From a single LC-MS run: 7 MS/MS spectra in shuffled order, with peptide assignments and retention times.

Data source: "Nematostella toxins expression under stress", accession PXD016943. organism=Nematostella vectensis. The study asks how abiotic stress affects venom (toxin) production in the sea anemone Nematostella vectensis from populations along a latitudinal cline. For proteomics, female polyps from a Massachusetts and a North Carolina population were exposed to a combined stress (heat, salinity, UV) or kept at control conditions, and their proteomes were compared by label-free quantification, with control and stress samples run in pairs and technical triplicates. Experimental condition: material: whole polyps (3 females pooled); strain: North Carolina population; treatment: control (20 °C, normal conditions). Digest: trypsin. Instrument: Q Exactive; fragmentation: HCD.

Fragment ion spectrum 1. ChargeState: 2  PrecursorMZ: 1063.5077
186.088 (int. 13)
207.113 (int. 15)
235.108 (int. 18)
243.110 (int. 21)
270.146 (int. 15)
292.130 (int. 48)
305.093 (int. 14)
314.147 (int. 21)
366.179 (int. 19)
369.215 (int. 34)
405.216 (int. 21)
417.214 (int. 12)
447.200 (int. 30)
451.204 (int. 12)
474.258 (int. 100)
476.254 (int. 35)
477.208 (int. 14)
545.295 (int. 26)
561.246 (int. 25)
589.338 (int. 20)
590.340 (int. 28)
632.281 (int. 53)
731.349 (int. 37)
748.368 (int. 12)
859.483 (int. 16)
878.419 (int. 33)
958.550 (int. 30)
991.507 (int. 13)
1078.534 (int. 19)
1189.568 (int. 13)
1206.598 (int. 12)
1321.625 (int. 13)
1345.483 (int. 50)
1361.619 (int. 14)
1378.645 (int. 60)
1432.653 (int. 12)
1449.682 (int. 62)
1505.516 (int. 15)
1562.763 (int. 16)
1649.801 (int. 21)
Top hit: YAGGQSLAGDQSLFVANHQY
Confidence: 0.99
Lower-ranked matches: nothing close
Labelled peaks:
186.088 (int. 13) internal GQ
207.113 (int. 15) a(2)+
235.108 (int. 18) b(2)+
243.110 (int. 21) internal GGQ
270.146 (int. 15) ?
292.130 (int. 48) b(3)+
305.093 (int. 14) ?
314.147 (int. 21) internal AGGQ
366.179 (int. 19) ?
369.215 (int. 34) ?
405.216 (int. 21) ?
417.214 (int. 12) ?
447.200 (int. 30) y(3)+
451.204 (int. 12) internal ANHQ
474.258 (int. 100) ?
476.254 (int. 35) internal QSLF
477.208 (int. 14) b(5)+
545.295 (int. 26) ?
561.246 (int. 25) y(4)+
589.338 (int. 20) ?
590.340 (int. 28) ?
632.281 (int. 53) y(5)+
731.349 (int. 37) y(6)+
748.368 (int. 12) b(8)+
859.483 (int. 16) ?
878.419 (int. 33) y(7)+
958.550 (int. 30) ?
991.507 (int. 13) y(8)+
1078.534 (int. 19) y(9)+
1189.568 (int. 13) y(10)-NH3+
1206.598 (int. 12) y(10)+
1321.625 (int. 13) y(11)+
1345.483 (int. 50) ?
1361.619 (int. 14) y(12)-NH3+
1378.645 (int. 60) y(12)+
1432.653 (int. 12) y(13)-NH3+
1449.682 (int. 62) y(13)+
1505.516 (int. 15) ?
1562.763 (int. 16) y(14)+
1649.801 (int. 21) y(15)+
RT: 96.7 min

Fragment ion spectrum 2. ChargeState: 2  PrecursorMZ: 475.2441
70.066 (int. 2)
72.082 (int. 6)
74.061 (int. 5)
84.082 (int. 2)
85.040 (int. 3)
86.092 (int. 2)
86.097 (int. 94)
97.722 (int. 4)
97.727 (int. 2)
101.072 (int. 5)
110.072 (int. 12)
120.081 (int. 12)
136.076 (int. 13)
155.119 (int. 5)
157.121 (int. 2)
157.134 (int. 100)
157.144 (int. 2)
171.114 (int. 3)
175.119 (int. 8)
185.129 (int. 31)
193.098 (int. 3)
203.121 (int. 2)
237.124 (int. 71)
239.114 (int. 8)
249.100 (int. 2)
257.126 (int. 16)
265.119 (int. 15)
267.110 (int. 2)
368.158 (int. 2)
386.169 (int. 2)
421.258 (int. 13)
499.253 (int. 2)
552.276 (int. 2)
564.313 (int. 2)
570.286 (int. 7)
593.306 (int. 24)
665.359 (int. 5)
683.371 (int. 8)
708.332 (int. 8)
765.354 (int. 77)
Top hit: ALGDGDFVR
Confidence: 0.98
Lower-ranked matches: nothing close
Labelled peaks:
70.066 (int. 2) ?
72.082 (int. 6) V immonium
74.061 (int. 5) ?
84.082 (int. 2) ?
85.040 (int. 3) ?
86.092 (int. 2) ?
86.097 (int. 94) L/I immonium
97.722 (int. 4) ?
97.727 (int. 2) ?
101.072 (int. 5) ?
110.072 (int. 12) ?
120.081 (int. 12) F immonium
136.076 (int. 13) ?
155.119 (int. 5) ?
157.121 (int. 2) ?
157.134 (int. 100) a(2)+
157.144 (int. 2) ?
171.114 (int. 3) internal LG
175.119 (int. 8) y(1)+
185.129 (int. 31) b(2)+
193.098 (int. 3) ?
203.121 (int. 2) ?
237.124 (int. 71) ?
239.114 (int. 8) ?
249.100 (int. 2) ?
257.126 (int. 16) ?
265.119 (int. 15) ?
267.110 (int. 2) ?
368.158 (int. 2) ?
386.169 (int. 2) ?
421.258 (int. 13) y(3)+
499.253 (int. 2) ?
552.276 (int. 2) ?
564.313 (int. 2) ?
570.286 (int. 7) ?
593.306 (int. 24) y(5)+
665.359 (int. 5) ?
683.371 (int. 8) ?
708.332 (int. 8) y(6)+
765.354 (int. 77) y(7)+
RT: 63.6 min

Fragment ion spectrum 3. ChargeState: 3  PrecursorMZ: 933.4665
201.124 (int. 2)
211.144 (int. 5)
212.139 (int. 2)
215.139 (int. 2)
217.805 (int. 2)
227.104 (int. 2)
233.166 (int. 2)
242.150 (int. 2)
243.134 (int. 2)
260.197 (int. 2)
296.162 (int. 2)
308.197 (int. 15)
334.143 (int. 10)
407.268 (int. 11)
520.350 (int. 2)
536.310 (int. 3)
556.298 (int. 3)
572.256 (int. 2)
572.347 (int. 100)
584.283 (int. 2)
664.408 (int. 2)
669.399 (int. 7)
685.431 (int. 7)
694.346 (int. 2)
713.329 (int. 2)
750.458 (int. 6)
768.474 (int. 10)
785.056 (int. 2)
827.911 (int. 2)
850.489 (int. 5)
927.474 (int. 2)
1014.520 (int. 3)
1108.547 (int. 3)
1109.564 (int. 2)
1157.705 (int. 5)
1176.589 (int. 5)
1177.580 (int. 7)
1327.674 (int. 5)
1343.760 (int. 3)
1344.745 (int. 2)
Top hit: ADFIHELTSLQSEGEQYWKEFLK
Confidence: 0.99
Lower-ranked matches: nothing close
Labelled peaks:
201.124 (int. 2) ?
211.144 (int. 5) ?
212.139 (int. 2) ?
215.139 (int. 2) ?
217.805 (int. 2) ?
227.104 (int. 2) ?
233.166 (int. 2) ?
242.150 (int. 2) ?
243.134 (int. 2) ?
260.197 (int. 2) y(2)+
296.162 (int. 2) ?
308.197 (int. 15) ?
334.143 (int. 10) b(3)+
407.268 (int. 11) y(3)+
520.350 (int. 2) ?
536.310 (int. 3) y(4)+
556.298 (int. 3) ?
572.256 (int. 2) ?
572.347 (int. 100) ?
584.283 (int. 2) b(5)+
664.408 (int. 2) y(5)+
669.399 (int. 7) ?
685.431 (int. 7) ?
694.346 (int. 2) ?
713.329 (int. 2) b(6)+
750.458 (int. 6) ?
768.474 (int. 10) ?
785.056 (int. 2) ?
827.911 (int. 2) y(13)-NH3++
850.489 (int. 5) y(6)+
927.474 (int. 2) b(8)+
1014.520 (int. 3) ?
1108.547 (int. 3) ?
1109.564 (int. 2) b(10)-H2O+
1157.705 (int. 5) ?
1176.589 (int. 5) y(19)++
1177.580 (int. 7) ?
1327.674 (int. 5) y(10)+
1343.760 (int. 3) ?
1344.745 (int. 2) ?
RT: 150.4 min

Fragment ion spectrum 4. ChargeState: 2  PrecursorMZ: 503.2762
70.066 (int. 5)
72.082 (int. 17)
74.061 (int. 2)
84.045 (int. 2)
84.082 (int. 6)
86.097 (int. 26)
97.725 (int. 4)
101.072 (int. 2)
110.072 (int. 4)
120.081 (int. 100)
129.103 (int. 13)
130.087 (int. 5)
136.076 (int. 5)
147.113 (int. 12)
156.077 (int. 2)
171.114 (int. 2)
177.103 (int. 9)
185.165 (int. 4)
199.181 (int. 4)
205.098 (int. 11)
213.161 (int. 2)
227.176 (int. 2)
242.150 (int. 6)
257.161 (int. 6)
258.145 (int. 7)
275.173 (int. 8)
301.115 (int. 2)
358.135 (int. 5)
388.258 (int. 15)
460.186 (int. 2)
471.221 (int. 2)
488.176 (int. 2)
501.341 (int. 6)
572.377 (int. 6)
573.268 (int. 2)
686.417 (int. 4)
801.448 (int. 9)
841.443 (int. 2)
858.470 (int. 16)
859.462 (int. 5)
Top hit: FGDNAILQK
Confidence: 0.99
Lower-ranked matches: nothing close
Labelled peaks:
70.066 (int. 5) ?
72.082 (int. 17) ?
74.061 (int. 2) ?
84.045 (int. 2) Q-NH3 immonium
84.082 (int. 6) K-NH3 immonium
86.097 (int. 26) L/I immonium
97.725 (int. 4) ?
101.072 (int. 2) Q immonium
110.072 (int. 4) ?
120.081 (int. 100) F immonium
129.103 (int. 13) y(1)-H2O+
130.087 (int. 5) y(1)-NH3+
136.076 (int. 5) ?
147.113 (int. 12) y(1)+
156.077 (int. 2) ?
171.114 (int. 2) ?
177.103 (int. 9) a(2)+
185.165 (int. 4) ?
199.181 (int. 4) internal IL-CO
205.098 (int. 11) b(2)+
213.161 (int. 2) ?
227.176 (int. 2) internal IL
242.150 (int. 6) internal LQ
257.161 (int. 6) y(2)-H2O+
258.145 (int. 7) y(2)-NH3+
275.173 (int. 8) y(2)+
301.115 (int. 2) internal DNA
358.135 (int. 5) internal GDNA
388.258 (int. 15) y(3)+
460.186 (int. 2) ?
471.221 (int. 2) ?
488.176 (int. 2) b(5)-NH3+
501.341 (int. 6) y(4)+
572.377 (int. 6) y(5)+
573.268 (int. 2) ?
686.417 (int. 4) y(6)+
801.448 (int. 9) y(7)+
841.443 (int. 2) y(8)-NH3+
858.470 (int. 16) y(8)+
859.462 (int. 5) ?
RT: 51.8 min

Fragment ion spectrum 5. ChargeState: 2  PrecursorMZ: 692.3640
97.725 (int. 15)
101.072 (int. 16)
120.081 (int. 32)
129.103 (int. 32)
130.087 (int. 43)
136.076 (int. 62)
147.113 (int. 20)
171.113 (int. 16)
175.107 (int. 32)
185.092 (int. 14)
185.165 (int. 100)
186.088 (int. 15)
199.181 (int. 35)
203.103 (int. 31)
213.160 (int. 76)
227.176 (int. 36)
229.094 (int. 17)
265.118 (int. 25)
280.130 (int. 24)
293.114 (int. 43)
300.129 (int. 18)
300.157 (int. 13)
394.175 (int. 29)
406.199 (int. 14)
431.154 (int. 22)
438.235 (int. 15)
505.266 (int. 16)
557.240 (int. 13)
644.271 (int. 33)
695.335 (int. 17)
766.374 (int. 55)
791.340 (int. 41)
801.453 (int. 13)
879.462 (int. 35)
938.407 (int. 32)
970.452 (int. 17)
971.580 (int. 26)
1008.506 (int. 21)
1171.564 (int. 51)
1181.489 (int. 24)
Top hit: IVYEIAEQYQK
Confidence: 0.99
Lower-ranked matches: nothing close
Labelled peaks:
97.725 (int. 15) ?
101.072 (int. 16) Q immonium
120.081 (int. 32) ?
129.103 (int. 32) y(1)-H2O+
130.087 (int. 43) y(1)-NH3+
136.076 (int. 62) Y immonium
147.113 (int. 20) y(1)+
171.113 (int. 16) ?
175.107 (int. 32) ?
185.092 (int. 14) ?
185.165 (int. 100) a(2)+
186.088 (int. 15) ?
199.181 (int. 35) ?
203.103 (int. 31) ?
213.160 (int. 76) b(2)+
227.176 (int. 36) ?
229.094 (int. 17) ?
265.118 (int. 25) internal YE-CO
280.130 (int. 24) ?
293.114 (int. 43) internal YE
300.129 (int. 18) ?
300.157 (int. 13) ?
394.175 (int. 29) ?
406.199 (int. 14) internal YEI
431.154 (int. 22) ?
438.235 (int. 15) y(3)+
505.266 (int. 16) b(4)+
557.240 (int. 13) ?
644.271 (int. 33) ?
695.335 (int. 17) y(5)+
766.374 (int. 55) y(6)+
791.340 (int. 41) ?
801.453 (int. 13) ?
879.462 (int. 35) y(7)+
938.407 (int. 32) ?
970.452 (int. 17) ?
971.580 (int. 26) ?
1008.506 (int. 21) y(8)+
1171.564 (int. 51) y(9)+
1181.489 (int. 24) ?
RT: 78.3 min

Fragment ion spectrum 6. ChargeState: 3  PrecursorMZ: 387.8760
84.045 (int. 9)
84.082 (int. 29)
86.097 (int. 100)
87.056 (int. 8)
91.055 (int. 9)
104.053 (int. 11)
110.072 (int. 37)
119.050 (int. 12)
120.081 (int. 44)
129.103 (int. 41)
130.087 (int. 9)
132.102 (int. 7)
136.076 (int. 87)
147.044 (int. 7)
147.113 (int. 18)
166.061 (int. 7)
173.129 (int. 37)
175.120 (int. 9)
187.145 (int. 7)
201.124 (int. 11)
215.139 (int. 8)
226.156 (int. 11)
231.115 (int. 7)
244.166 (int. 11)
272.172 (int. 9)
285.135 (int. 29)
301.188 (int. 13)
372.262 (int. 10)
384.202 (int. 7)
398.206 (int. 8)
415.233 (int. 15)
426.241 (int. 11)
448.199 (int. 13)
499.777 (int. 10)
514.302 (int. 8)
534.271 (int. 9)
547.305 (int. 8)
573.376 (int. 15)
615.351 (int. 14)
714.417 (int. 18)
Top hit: YFHVTVNGPK
Confidence: 0.99
Lower-ranked matches: nothing close
Labelled peaks:
84.045 (int. 9) ?
84.082 (int. 29) K-NH3 immonium
86.097 (int. 100) ?
87.056 (int. 8) N immonium
91.055 (int. 9) ?
104.053 (int. 11) ?
110.072 (int. 37) H immonium
119.050 (int. 12) ?
120.081 (int. 44) F immonium
129.103 (int. 41) y(1)-H2O+
130.087 (int. 9) y(1)-NH3+
132.102 (int. 7) ?
136.076 (int. 87) Y immonium
147.044 (int. 7) ?
147.113 (int. 18) y(1)+
166.061 (int. 7) ?
173.129 (int. 37) internal VT-CO
175.120 (int. 9) ?
187.145 (int. 7) ?
201.124 (int. 11) internal VT
215.139 (int. 8) ?
226.156 (int. 11) y(2)-H2O+
231.115 (int. 7) ?
244.166 (int. 11) y(2)+
272.172 (int. 9) ?
285.135 (int. 29) internal FH
301.188 (int. 13) y(3)+
372.262 (int. 10) ?
384.202 (int. 7) internal FHV
398.206 (int. 8) y(4)-NH3+
415.233 (int. 15) y(4)+
426.241 (int. 11) y(8)++
448.199 (int. 13) b(3)+
499.777 (int. 10) y(9)++
514.302 (int. 8) y(5)+
534.271 (int. 9) ?
547.305 (int. 8) ?
573.376 (int. 15) ?
615.351 (int. 14) y(6)+
714.417 (int. 18) y(7)+
RT: 45.4 min

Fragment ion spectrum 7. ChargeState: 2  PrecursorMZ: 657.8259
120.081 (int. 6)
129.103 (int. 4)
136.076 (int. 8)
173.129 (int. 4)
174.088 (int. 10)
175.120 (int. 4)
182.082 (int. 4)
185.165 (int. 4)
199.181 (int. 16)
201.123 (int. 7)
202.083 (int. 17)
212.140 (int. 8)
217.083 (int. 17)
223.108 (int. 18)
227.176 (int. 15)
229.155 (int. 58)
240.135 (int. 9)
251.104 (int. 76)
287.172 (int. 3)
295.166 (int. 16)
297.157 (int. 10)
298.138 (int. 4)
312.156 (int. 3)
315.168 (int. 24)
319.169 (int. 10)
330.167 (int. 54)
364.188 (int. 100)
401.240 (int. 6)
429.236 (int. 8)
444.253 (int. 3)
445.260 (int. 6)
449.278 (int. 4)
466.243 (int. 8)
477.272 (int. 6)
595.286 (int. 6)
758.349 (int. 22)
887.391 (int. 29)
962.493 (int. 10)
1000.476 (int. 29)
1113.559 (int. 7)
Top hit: NSLLEYEFGSR
Confidence: 0.99
Lower-ranked matches: nothing close
Labelled peaks:
120.081 (int. 6) F immonium
129.103 (int. 4) ?
136.076 (int. 8) Y immonium
173.129 (int. 4) ?
174.088 (int. 10) a(2)+
175.120 (int. 4) y(1)+
182.082 (int. 4) ?
185.165 (int. 4) ?
199.181 (int. 16) ?
201.123 (int. 7) ?
202.083 (int. 17) b(2)+
212.140 (int. 8) ?
217.083 (int. 17) ?
223.108 (int. 18) ?
227.176 (int. 15) ?
229.155 (int. 58) ?
240.135 (int. 9) ?
251.104 (int. 76) ?
287.172 (int. 3) a(3)+
295.166 (int. 16) ?
297.157 (int. 10) b(3)-H2O+
298.138 (int. 4) b(3)-NH3+
312.156 (int. 3) ?
315.168 (int. 24) b(3)+
319.169 (int. 10) ?
330.167 (int. 54) ?
364.188 (int. 100) ?
401.240 (int. 6) ?
429.236 (int. 8) ?
444.253 (int. 3) ?
445.260 (int. 6) ?
449.278 (int. 4) ?
466.243 (int. 8) y(4)+
477.272 (int. 6) ?
595.286 (int. 6) y(5)+
758.349 (int. 22) y(6)+
887.391 (int. 29) y(7)+
962.493 (int. 10) ?
1000.476 (int. 29) y(8)+
1113.559 (int. 7) y(9)+
RT: 96.5 min